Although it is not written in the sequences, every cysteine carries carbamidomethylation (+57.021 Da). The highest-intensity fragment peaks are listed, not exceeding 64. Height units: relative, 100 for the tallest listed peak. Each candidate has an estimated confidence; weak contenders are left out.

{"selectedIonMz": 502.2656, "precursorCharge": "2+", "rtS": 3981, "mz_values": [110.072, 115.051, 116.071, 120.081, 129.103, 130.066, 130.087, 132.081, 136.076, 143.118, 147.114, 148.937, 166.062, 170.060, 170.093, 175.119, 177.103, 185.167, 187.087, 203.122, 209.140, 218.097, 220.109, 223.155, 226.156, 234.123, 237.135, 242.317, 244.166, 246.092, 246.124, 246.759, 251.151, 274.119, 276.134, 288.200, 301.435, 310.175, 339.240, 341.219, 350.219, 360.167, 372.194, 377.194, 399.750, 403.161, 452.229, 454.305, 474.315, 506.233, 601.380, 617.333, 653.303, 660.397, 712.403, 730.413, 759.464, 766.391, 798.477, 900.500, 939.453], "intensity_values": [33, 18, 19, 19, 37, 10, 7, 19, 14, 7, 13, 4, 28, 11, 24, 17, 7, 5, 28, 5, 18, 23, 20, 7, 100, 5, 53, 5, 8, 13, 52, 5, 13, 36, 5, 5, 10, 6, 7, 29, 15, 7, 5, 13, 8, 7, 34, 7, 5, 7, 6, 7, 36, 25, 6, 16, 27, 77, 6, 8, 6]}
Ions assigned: 116.071 = y1; 120.081 = F immonium; 226.156 = y2-H2O; 244.166 = y2; 246.124 = a2; 274.119 = b2; 341.219 = y3; 403.161 = b3; 454.305 = y4; 601.380 = y5; 712.403 = y6-H2O; 730.413 = y6
Top candidate: SWEFLPKP
Confidence: firm
Modifications: none
Chemical formula: C50H70N10O12
Share of listed intensity explained: 29%
Cleavages seen: 6 of 7
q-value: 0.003
From protein: Sodium-dependent phosphate transport protein 2B (slc34a2b, Q9DDS6)
Taxon: Danio rerio
Precursor neutral mass: 1002.517 Da
Residues the ladder does not order: S1-W2

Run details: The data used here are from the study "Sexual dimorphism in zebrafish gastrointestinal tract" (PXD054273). Derived from Danio rerio. Recorded for this sample: material: gastrointestinal tract. The digesting enzyme was trypsin. Fragmentation was carried out by HCD, with Q Exactive HF as the instrument.